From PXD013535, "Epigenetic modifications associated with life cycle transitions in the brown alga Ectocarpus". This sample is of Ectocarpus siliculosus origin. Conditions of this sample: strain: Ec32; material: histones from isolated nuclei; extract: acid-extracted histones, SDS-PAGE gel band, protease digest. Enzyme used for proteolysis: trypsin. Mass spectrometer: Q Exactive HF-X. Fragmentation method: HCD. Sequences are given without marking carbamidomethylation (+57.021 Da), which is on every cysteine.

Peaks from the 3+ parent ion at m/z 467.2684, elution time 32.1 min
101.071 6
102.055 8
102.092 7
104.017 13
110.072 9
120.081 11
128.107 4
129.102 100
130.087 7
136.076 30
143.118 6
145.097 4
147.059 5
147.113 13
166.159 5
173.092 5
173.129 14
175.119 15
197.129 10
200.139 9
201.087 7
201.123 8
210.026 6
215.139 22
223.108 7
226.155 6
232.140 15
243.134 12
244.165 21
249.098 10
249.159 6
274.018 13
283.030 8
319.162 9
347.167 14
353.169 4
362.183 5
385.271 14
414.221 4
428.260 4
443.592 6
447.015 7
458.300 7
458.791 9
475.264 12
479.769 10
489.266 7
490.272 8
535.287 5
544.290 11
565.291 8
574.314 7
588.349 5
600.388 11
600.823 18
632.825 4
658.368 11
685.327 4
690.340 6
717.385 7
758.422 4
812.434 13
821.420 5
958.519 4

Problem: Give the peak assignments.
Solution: y1 +R = 175.119; y2 +G = 232.140; y3 +N(+0.98) = 347.167; y4 +K = 475.264; y5 +I = 588.349; y6 +E = 717.385; y8++ +LQ = 479.769; y9++ +E = 544.290; y11+++ +KL = 443.592; b2 +AK = 200.139; y7-H2O++ = 414.221; y9-H2O++ = 535.287; imm(Q) = 101.071; imm(E) = 102.055

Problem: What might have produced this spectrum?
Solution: AKLELQEIKN(+0.98)GR [confident]